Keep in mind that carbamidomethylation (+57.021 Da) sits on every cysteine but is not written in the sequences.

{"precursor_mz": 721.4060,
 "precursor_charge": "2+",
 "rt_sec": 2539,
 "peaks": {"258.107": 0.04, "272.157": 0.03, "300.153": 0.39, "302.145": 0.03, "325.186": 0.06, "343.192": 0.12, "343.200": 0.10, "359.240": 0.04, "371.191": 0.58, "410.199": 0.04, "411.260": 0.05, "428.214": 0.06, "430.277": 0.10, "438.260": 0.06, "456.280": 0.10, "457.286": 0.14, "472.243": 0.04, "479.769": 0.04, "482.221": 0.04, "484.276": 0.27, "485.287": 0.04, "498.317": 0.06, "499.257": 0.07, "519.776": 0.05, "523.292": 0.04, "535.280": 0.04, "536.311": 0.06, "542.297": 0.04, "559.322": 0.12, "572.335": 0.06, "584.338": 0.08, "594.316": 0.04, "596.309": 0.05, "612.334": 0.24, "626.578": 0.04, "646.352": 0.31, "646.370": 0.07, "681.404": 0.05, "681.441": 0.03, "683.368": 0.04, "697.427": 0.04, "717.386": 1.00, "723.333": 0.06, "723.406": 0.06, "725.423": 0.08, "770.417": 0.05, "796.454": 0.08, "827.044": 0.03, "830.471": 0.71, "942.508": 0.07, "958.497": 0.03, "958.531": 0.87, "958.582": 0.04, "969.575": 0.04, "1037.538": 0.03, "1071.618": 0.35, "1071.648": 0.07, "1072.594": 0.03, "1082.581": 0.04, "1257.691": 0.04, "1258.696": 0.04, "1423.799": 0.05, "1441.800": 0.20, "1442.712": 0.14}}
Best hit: LADAIQIASEALAR
Conf.: 99%
PTMs: none | Elemental formula: C62H108N18O21 | Calculated mass: 1440.7936 Da | Mass error: +2.6 ppm | Matched intensity: 74% | Bonds covered: 9 of 13 | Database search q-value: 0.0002 | Organism: Caulobacter vibrioides | Cleavage: one end was not made by the enzyme
Fragment matches: 717.386 -> y7 | 958.531 -> y9 | 830.471 -> y8 | 371.191 -> b4 | 300.153 -> b3 | 1071.618 -> y10 | 646.352 -> y6 | 484.276 -> b5 | 612.334 -> b6 | 1441.800 -> precursor | 559.322 -> y5 | 343.200 -> a4 | 456.280 -> a5 | 430.277 -> y4 | 796.454 -> b8 | 584.338 -> a6 | 725.423 -> b7 | 428.214 -> int DAIQ | 536.311 -> y10²⁺ | 359.240 -> y3 | 479.769 -> y9²⁺ | 542.297 -> y5-NH3 | 697.427 -> a7 | 258.107 -> int ADA | 272.157 -> a3

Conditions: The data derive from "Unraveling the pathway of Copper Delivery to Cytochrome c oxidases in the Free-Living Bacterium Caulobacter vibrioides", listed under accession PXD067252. organism=Caulobacter vibrioides NA1000. Sample conditions: strain: NA1000; material: whole cells. The proteins were cleaved with trypsin. Spectra from timsTOF Pro.